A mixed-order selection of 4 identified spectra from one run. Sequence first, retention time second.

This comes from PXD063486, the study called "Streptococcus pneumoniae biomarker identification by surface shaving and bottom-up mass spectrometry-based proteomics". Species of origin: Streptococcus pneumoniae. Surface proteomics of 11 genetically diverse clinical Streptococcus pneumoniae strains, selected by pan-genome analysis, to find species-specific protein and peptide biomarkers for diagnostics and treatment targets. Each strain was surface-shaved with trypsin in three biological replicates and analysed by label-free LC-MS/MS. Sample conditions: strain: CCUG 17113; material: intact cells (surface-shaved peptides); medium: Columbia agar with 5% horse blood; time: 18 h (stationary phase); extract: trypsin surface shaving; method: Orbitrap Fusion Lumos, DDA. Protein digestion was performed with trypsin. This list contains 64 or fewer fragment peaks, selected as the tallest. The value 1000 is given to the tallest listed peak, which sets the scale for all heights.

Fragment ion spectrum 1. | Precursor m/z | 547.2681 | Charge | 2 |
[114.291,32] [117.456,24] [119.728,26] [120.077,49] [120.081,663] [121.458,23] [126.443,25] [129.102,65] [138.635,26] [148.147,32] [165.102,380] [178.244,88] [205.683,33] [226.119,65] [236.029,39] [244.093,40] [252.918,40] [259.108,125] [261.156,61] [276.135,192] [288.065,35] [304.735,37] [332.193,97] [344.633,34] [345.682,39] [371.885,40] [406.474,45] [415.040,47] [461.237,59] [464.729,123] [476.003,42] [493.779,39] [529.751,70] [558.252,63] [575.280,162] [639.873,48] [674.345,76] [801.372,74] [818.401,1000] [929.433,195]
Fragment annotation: 261.156 y_2, 332.193 y_3, 461.237 y_4, 575.280 y_5, 674.345 y_6, 818.401 y_8, 276.135 b_2, 129.102 y_1-H2O, 558.252 y_5-NH3, 801.372 y_8-NH3, 929.433 y_9-NH3, 464.729 y_9-H2O++, 259.108 b_2-NH3, 244.093 internal NE, 120.081 Imm-F
Match: FQGSVNEANK
Match confidence: 0.99
Elution time: 23.4 minutes

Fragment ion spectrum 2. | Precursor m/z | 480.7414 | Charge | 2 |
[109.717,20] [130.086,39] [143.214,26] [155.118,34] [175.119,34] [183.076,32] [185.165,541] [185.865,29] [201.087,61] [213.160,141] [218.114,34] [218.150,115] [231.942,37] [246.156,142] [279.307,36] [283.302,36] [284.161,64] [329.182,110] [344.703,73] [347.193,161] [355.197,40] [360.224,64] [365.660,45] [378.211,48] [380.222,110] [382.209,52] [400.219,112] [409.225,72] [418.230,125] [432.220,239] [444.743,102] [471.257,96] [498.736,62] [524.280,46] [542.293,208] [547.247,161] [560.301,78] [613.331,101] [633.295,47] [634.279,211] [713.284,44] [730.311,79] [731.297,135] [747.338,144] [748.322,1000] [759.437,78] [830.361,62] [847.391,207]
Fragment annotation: 175.119 y_1, 246.156 y_2, 432.220 y_4, 547.247 y_5, 634.279 y_6, 748.322 y_7, 847.391 y_8, 213.160 b_2, 730.311 y_7-H2O, 731.297 y_7-NH3, 365.660 y_7-H2O++, 830.361 y_8-NH3, 185.165 a_2, 183.076 internal EA-H2O, 201.087 internal EA
Match: IVNSN(deam)GEAR
Match confidence: 0.99
Elution time: 16.1 minutes

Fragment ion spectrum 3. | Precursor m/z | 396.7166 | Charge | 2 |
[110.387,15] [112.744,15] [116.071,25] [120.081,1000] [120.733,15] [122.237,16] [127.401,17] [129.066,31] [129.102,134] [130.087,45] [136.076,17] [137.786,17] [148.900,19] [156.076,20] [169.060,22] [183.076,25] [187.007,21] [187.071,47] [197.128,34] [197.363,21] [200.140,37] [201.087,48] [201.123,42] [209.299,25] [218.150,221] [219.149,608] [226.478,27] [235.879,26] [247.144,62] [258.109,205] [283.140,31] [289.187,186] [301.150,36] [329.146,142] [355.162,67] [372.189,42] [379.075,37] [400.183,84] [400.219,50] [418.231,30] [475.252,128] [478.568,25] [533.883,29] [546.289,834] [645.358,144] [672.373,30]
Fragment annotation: 218.150 y_2, 289.187 y_3, 418.231 y_4, 475.252 y_5, 546.289 y_6, 645.358 y_7, 247.144 b_2, 129.102 y_1-H2O, 130.087 y_1-NH3, 200.140 y_2-H2O, 201.123 y_2-NH3, 400.219 y_4-H2O, 219.149 a_2, 129.066 internal AG, 169.060 internal GE-H2O, 183.076 internal EA-H2O, 187.071 internal GE, 201.087 internal EA, 258.109 internal AGE, 329.146 internal AGEA, 120.081 Imm-F
Match: FVAGEAAK
Match confidence: 0.99
Elution time: 23.9 minutes

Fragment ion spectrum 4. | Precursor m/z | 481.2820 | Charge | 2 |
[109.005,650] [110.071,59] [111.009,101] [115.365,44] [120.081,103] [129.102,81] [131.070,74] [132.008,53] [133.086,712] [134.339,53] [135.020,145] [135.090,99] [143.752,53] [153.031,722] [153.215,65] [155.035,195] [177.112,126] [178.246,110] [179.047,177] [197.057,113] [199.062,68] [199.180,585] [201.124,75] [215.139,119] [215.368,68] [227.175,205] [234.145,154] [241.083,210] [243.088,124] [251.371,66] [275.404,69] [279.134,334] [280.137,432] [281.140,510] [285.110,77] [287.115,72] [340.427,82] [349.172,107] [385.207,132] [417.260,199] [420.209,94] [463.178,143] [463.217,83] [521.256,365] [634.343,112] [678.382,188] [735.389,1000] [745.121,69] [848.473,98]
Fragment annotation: 234.145 y_2, 349.172 y_3, 420.209 y_4, 521.256 y_5, 634.343 y_6, 735.389 y_7, 848.473 y_8, 227.175 b_2, 129.102 y_1-H2O, 199.180 a_2
Match: IITLTADSK
Match confidence: 0.99
Elution time: 43.0 minutes